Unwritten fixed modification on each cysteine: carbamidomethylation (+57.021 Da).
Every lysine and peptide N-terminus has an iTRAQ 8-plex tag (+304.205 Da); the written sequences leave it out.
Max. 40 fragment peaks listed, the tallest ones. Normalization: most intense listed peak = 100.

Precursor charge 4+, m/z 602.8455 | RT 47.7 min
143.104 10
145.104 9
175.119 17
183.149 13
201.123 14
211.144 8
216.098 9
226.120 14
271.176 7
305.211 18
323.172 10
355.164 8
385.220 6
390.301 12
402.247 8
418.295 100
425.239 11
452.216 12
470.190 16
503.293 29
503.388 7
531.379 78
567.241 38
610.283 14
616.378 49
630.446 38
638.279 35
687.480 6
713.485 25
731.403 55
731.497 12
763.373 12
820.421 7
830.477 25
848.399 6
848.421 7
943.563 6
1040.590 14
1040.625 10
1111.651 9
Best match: ILVTPPQEDAPLVDITNIR
Reliability: 99%
Runners-up: none
Monoisotopic mass: 2407.3629 Da; Bond coverage: 13 of 18; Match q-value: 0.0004; Species: Felis catus
Peak labels: 175.12 -> y1, 402.25 -> y3, 503.29 -> y4, 616.38 -> y5, 731.40 -> y6, 830.48 -> y7, 943.56 -> y8, 1040.63 -> y9, 1111.65 -> y10, 418.30 -> b1, 531.38 -> b2, 630.45 -> b3, 731.50 -> b4, 271.18 -> y2-NH3, 385.22 -> y3-NH3, 713.49 -> b4-H2O, 390.30 -> a1, 503.39 -> a2, 183.15 -> internal PL-CO, 201.12 -> internal VT, 211.14 -> internal PL, 216.10 -> internal TN, 226.12 -> internal PQ, 323.17 -> internal PPQ, 355.16 -> internal PQE, 425.24 -> internal PLVD, 452.22 -> internal PPQE, 470.19 -> internal PQED, 567.24 -> internal PPQED, 638.28 -> internal PPQEDA, 305.21 -> intact tag

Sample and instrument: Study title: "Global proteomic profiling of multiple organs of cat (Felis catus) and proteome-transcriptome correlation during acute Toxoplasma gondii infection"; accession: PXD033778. The sample under study is from Felis catus. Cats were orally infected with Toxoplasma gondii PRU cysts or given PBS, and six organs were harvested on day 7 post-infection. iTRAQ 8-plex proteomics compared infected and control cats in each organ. Cleaved with trypsin. Instrument: TripleTOF 5600.